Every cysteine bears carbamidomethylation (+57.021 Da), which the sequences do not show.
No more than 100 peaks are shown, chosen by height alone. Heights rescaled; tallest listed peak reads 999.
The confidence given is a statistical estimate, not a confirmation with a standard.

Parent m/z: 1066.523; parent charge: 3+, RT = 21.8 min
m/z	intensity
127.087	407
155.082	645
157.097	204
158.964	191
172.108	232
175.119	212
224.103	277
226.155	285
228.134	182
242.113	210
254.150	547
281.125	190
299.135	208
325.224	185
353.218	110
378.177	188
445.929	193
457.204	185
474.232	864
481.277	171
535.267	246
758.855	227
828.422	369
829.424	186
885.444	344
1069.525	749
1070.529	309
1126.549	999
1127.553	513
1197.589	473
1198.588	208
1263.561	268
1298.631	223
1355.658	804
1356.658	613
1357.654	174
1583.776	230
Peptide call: GPSGPP[+15.9949]GPDGNKGEPGVVGAVGTAGPSGPSGLP[+15.9949]GER (prob. 0.35)
Precursor neutral mass: 3196.547 Da
Annotation:
175.119	y1+
474.232	y4+
828.422	y8+
885.444	y9+
1069.525	y11+
535.267	y11++
1126.549	y12+
1197.589	y13+
1298.631	y14+
1355.658	y15+
155.082	b2+
242.113	b3+
299.135	b4+
1263.561	b14+
758.855	b17++
457.204	y4-NH3+
224.103	b3-H2O+
281.125	b4-H2O+
378.177	b5-H2O+
127.087	a2+
157.097	internal-GV
228.134	internal-VGA
254.150	internal-PGV
353.218	internal-PGVV
481.277	internal-PGVVGA
829.424	y8+ isotope
1070.529	y11+ isotope
1127.553	y12+ isotope
1198.588	y13+ isotope
1356.658	y15+ isotope
1357.654	y15+ 2nd isotope

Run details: organism=Homo sapiens. Conditions of this sample: material: anterior tibialis tendon; extract: interfascicular matrix (laser capture). Proteins were cut into peptides with trypsin. Instrument of acquisition: Q Exactive.